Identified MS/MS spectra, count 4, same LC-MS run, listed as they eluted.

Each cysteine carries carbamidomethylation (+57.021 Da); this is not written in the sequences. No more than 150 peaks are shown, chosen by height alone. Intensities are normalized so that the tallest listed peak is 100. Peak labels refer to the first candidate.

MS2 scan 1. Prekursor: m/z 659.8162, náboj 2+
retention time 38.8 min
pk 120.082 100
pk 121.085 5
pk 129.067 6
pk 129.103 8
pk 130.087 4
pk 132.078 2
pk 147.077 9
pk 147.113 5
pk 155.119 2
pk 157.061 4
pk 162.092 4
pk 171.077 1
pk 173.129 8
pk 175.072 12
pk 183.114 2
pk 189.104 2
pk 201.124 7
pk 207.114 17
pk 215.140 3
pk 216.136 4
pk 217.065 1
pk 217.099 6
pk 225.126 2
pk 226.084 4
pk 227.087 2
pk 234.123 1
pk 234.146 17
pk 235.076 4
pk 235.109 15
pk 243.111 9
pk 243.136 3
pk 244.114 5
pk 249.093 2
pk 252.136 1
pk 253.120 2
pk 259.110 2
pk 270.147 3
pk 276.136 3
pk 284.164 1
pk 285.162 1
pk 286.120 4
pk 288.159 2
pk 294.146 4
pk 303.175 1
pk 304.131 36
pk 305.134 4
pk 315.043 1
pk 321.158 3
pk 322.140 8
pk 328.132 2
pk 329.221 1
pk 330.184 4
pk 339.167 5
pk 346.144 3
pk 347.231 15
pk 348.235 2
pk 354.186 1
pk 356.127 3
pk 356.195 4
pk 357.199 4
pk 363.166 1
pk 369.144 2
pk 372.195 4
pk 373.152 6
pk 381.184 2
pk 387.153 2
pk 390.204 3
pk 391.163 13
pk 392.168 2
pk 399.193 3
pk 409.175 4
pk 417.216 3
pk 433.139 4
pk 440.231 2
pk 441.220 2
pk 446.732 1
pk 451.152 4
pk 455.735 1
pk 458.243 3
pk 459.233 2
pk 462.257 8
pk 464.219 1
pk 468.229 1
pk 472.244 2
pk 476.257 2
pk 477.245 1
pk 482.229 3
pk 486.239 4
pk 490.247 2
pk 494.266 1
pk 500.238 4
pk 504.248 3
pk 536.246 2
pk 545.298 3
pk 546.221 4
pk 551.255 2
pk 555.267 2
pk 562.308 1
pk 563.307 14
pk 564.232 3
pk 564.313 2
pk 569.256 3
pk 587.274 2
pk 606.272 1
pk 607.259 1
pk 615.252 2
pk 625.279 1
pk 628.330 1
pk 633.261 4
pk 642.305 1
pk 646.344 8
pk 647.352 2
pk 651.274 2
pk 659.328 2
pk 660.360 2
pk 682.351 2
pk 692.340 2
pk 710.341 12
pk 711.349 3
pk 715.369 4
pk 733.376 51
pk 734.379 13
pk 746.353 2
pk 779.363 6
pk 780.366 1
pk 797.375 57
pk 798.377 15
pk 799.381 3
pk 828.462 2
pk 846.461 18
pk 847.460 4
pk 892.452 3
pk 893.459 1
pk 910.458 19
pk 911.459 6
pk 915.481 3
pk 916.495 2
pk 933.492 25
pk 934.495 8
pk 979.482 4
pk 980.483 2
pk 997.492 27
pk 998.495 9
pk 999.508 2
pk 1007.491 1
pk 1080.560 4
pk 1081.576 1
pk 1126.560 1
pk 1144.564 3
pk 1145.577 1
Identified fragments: imm. F at 120.082, imm. F isotope at 121.085, y1-H2O at 129.103, y1-NH3 at 130.087, a2 at 147.077, y1 at 147.113, b2-H2O at 157.061, SL-CO internal at 173.129, b2 at 175.072, SL-H2O internal at 183.114, SL internal at 201.124, SF-CO internal at 207.114, y2-H2O at 216.136, SM[Oxidation]-H2O internal at 217.065, SF-H2O internal at 217.099, y2 at 234.146, SM[Oxidation] internal at 235.076, SF internal at 235.109, M[Oxidation]T internal at 249.093, SLS-H2O internal at 270.147, SLS internal at 288.159, a3 at 294.146, b3-H2O at 304.131, b3-H2O isotope at 305.134, b3 at 322.140, y3-H2O at 329.221, y3 at 347.231, y3 isotope at 348.235, b4-H2O at 391.163, b4-H2O isotope at 392.168, y7^2 at 399.193, b4 at 409.175, y8-H2O^2 at 446.732, SM[Oxidation]TD internal at 451.152, y8^2 at 455.735, y4 at 462.257, y9-H2O^2 at 490.247, b5-H2O at 504.248, y5-H2O at 545.298, y5 at 563.307, y5 isotope at 564.313, y6-CH4SO at 646.344, y6-CH4SO isotope at 647.352, y6 at 710.341, y6 isotope at 711.349, y7-CH4SO at 733.376, y7-CH4SO isotope at 734.379, y7-H2O at 779.363, y7-H2O isotope at 780.366, y7 at 797.375, y7 isotope at 798.377, y7 2nd isotope at 799.381, y8-CH4SO at 846.461, y8-CH4SO isotope at 847.460, y8-H2O at 892.452, y8-H2O isotope at 893.459, y8 at 910.458, y8 isotope at 911.459, y9-CH4SO at 933.492, y9-CH4SO isotope at 934.495, y9-H2O at 979.482, y9-H2O isotope at 980.483, y9 at 997.492, y9 isotope at 998.495, y10-CH4SO at 1080.560, y10-H2O at 1126.560, y10 at 1144.564, y10 isotope at 1145.577
Peptide call: SSFSLSM[Oxidation]TDLSK (99%)
Modifications: oxidation on M7
Molecular formula: C55H91N13O22S
Theoretical neutral mass: 1317.6122 Da
Precursor mass error: +4.3 ppm
Neutral mass: 1317.618 Da

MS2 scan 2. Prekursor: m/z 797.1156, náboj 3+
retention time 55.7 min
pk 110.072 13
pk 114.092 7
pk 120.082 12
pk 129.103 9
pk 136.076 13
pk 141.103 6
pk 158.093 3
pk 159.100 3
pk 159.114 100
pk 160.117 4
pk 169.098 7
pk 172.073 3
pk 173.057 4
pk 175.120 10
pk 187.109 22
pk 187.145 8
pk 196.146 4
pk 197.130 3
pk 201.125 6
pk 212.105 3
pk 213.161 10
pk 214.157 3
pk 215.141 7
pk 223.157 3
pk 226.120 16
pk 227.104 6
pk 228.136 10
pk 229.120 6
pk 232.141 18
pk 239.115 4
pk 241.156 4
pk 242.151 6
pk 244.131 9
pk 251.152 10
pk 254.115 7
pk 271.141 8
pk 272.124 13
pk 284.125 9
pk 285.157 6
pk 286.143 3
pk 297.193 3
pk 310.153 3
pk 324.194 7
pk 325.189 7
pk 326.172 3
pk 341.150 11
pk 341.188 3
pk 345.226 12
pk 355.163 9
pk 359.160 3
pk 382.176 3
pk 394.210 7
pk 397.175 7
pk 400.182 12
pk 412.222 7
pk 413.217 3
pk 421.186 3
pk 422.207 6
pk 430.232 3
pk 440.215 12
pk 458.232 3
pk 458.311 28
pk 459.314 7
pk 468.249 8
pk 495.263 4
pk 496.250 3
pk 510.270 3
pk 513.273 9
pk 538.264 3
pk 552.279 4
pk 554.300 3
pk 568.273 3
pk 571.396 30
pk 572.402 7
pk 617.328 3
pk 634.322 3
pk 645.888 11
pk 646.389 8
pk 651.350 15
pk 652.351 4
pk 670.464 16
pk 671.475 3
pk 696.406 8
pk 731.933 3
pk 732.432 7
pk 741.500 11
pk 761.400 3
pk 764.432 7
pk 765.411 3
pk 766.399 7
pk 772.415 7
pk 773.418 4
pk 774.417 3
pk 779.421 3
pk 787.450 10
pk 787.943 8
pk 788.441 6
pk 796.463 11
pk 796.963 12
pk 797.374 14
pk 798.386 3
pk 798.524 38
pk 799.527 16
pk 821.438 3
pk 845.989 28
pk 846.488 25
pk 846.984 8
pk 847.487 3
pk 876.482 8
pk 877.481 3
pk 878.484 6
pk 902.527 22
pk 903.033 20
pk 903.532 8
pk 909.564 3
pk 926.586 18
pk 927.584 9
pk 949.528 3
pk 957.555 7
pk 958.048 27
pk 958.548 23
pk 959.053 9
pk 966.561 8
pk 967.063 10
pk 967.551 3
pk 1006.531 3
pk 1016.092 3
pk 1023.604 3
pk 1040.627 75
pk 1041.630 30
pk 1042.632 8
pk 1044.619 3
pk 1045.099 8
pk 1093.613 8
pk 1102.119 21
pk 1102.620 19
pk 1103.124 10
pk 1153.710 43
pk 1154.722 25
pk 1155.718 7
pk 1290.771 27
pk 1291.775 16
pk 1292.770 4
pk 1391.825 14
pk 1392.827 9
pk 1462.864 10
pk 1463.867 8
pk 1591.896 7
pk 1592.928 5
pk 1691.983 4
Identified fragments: imm. H at 110.072, y1-NH3 at 158.093, a2 at 159.114, a2 isotope at 160.117, b2-H2O at 169.098, N[Deamidated]G internal at 173.057, y1 at 175.120, b2 at 187.109, VE-CO internal at 201.125, IV internal at 213.161, QI-CO internal at 214.157, HL-CO internal at 223.157, VQ internal at 228.136, VE internal at 229.120, y2 at 232.141, TH internal at 239.115, QI internal at 242.151, HL internal at 251.152, VN[Deamidated]G internal at 272.124, b3-H2O at 284.125, GVQ internal at 285.157, ATH internal at 310.153, b4-H2O at 341.150, y3 at 345.226, b4 at 359.160, N[Deamidated]GVQ internal at 400.182, LNQG internal at 413.217, a5 at 430.232, b5-H2O at 440.215, b5 at 458.232, y4 at 458.311, y4 isotope at 459.314, b6-H2O at 568.273, y5 at 571.396, y5 isotope at 572.402, y12^2 at 645.888, y12^2 isotope at 646.389, y6 at 670.464, y13^2 at 696.406, y14^2 at 731.933, y7 at 741.500, y15-H2O^2 at 787.450, y16^2 at 845.989, y16^2 isotope at 846.488, y16^2 2nd isotope at 846.984, y16^2 3rd isotope at 847.487, y17^2 at 902.527, y17^2 isotope at 903.033, y17^2 2nd isotope at 903.532, y9-NH3 at 909.564, y9 at 926.586, y9 isotope at 927.584, y18-H2O^2 at 957.555, y18-NH3^2 at 958.048, y18-NH3^2 isotope at 958.548, y18-NH3^2 2nd isotope at 959.053, y18^2 at 966.561, y18^2 isotope at 967.063, y19^2 at 1016.092, y10-NH3 at 1023.604, y10 at 1040.627, y10 isotope at 1041.630, y10 2nd isotope at 1042.632, y21-NH3^2 at 1093.613, y21^2 at 1102.119, y21^2 isotope at 1102.620, y21^2 2nd isotope at 1103.124, y11 at 1153.710, y11 isotope at 1154.722, y11 2nd isotope at 1155.718, y12 at 1290.771, y12 isotope at 1291.775, y12 2nd isotope at 1292.770, y13 at 1391.825, y13 isotope at 1392.827, y14 at 1462.864, y14 isotope at 1463.867, y15 at 1591.896
Peptide call: SVN[Deamidated]GVQIVEATHLNQGAVILLGR (98%)
Modifications: deamidation on N3
Molecular formula: C104H177N31O33
Theoretical neutral mass: 2388.3125 Da
Precursor mass error: +5.2 ppm
Neutral mass: 2388.325 Da

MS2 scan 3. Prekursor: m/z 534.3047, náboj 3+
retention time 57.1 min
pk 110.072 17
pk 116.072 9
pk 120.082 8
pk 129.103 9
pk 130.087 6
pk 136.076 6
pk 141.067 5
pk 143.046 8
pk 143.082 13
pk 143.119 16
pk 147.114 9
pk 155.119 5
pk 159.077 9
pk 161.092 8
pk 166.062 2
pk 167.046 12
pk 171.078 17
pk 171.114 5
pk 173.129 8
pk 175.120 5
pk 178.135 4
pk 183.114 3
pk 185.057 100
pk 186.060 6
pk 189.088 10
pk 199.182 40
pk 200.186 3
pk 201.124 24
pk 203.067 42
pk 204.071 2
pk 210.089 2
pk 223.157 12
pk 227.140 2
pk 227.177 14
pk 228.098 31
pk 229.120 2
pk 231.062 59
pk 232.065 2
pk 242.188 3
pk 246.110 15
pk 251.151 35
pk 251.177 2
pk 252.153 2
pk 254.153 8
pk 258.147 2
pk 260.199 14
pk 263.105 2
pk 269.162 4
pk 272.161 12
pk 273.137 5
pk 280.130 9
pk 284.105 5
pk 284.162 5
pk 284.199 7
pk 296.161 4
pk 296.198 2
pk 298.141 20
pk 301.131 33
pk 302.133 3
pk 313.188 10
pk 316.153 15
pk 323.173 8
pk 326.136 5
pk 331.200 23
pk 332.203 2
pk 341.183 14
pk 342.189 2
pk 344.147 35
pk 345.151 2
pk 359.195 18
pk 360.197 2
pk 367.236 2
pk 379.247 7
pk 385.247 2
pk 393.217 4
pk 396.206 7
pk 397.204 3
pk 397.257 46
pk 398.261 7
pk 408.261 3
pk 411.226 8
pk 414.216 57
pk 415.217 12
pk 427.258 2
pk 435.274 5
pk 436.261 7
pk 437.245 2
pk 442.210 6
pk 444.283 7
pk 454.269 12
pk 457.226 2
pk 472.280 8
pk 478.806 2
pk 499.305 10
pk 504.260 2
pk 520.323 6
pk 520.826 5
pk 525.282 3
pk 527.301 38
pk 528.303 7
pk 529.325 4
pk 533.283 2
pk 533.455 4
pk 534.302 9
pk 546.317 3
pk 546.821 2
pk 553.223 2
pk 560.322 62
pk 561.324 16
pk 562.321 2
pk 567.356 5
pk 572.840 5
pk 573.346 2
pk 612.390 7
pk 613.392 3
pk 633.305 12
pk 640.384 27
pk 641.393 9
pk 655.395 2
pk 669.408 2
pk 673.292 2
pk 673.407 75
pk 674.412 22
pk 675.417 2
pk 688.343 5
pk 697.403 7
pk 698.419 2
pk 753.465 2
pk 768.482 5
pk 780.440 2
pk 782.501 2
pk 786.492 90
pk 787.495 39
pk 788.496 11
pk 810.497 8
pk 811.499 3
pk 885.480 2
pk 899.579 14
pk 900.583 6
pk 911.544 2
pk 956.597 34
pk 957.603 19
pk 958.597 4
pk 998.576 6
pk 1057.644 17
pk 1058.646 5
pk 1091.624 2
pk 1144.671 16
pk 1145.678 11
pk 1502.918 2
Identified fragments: imm. H at 110.072, y1-H2O at 129.103, y1-NH3 at 130.087, imm. Y at 136.076, y1 at 147.114, a2 at 203.067, a2 isotope at 204.071, STG-H2O internal at 228.098, b2 at 231.062, b2 isotope at 232.065, y2-H2O at 242.188, STG internal at 246.110, TGI-H2O internal at 254.153, y2 at 260.199, TGI internal at 272.161, GII internal at 284.199, a3 at 316.153, b3-H2O at 326.136, b3 at 344.147, b3 isotope at 345.151, LSTG internal at 359.195, LSTG internal isotope at 360.197, y3-H2O at 379.247, TGII internal at 385.247, y3 at 397.257, y3 isotope at 398.261, LYH internal at 414.216, LYH internal isotope at 415.217, b4 at 457.226, y8^2 at 478.806, y9-H2O^2 at 520.323, y9-H2O^2 isotope at 520.826, ILYH internal at 527.301, ILYH internal isotope at 528.303, y9^2 at 529.325, prec^3 at 534.302, y4 at 560.322, y4 isotope at 561.324, y10^2 at 572.840, y10^2 isotope at 573.346, y5 at 673.407, y5 isotope at 674.412, y5 2nd isotope at 675.417, y6 at 786.492, y6 isotope at 787.495, y6 2nd isotope at 788.496, y7 at 899.579, y7 isotope at 900.583, y8 at 956.597, y8 isotope at 957.603, y9 at 1057.644, y9 isotope at 1058.646, y10 at 1144.671, y10 isotope at 1145.678
Peptide call: DDLLSTGIILYHLK (99%)
Modifications: none
Molecular formula: C74H121N17O22
Theoretical neutral mass: 1599.8872 Da
Precursor mass error: +3.2 ppm
Neutral mass: 1599.892 Da

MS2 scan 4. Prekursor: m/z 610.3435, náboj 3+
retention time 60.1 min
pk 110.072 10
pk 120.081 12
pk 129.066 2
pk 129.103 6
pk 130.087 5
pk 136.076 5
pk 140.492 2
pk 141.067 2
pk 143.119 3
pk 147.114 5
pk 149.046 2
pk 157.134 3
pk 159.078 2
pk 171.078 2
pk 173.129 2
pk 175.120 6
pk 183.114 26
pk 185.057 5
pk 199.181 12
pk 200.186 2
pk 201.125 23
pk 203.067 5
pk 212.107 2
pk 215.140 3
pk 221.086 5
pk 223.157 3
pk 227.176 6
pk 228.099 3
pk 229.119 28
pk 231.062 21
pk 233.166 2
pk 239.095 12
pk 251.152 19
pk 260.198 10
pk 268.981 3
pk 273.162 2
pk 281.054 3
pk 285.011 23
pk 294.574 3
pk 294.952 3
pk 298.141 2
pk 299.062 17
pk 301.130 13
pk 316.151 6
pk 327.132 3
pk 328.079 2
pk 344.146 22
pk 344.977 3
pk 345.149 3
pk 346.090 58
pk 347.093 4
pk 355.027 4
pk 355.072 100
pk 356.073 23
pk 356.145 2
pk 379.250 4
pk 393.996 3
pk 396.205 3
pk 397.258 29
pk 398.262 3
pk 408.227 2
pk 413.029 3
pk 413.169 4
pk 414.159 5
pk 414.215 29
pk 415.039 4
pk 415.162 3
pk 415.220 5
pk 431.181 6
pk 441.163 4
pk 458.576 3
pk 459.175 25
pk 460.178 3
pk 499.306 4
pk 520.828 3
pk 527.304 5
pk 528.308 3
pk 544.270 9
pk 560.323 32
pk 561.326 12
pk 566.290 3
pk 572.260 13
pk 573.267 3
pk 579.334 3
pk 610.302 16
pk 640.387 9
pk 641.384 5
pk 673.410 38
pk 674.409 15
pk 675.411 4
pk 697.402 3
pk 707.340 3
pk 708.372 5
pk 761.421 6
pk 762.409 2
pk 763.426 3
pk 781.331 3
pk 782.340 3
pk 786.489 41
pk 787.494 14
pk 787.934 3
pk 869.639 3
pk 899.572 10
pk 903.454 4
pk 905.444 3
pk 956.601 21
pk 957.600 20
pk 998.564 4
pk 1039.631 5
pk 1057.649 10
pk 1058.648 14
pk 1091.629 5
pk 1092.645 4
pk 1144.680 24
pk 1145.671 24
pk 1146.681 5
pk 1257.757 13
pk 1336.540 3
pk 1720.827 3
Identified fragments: imm. H at 110.072, y1-H2O at 129.103, y1-NH3 at 130.087, imm. Y at 136.076, y1 at 147.114, a2 at 201.125, b2 at 229.119, y2 at 260.198, a3 at 316.151, b3 at 344.146, b3 isotope at 345.149, DDD internal at 346.090, DDD internal isotope at 347.093, y3-H2O at 379.250, y3 at 397.258, y3 isotope at 398.262, LYH internal at 414.215, LYH internal isotope at 415.220, a4 at 431.181, b4-H2O at 441.163, b4 at 459.175, b4 isotope at 460.178, ILYH internal at 527.304, ILYH internal isotope at 528.308, y4 at 560.323, y4 isotope at 561.326, b5 at 572.260, b5 isotope at 573.267, y5 at 673.410, y5 isotope at 674.409, y5 2nd isotope at 675.411, y6 at 786.489, y6 isotope at 787.494, y7 at 899.572, y8 at 956.601, y8 isotope at 957.600, y9-H2O at 1039.631, y9 at 1057.649, y10 at 1144.680, y11 at 1257.757
Peptide call: IDDDLLSTGIILYHLK (99%)
Modifications: none
Molecular formula: C84H137N19O26
Theoretical neutral mass: 1827.9982 Da
Precursor mass error: +5.7 ppm
Neutral mass: 1828.009 Da

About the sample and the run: organism=Homo sapiens. How were the ions fragmented? By HCD.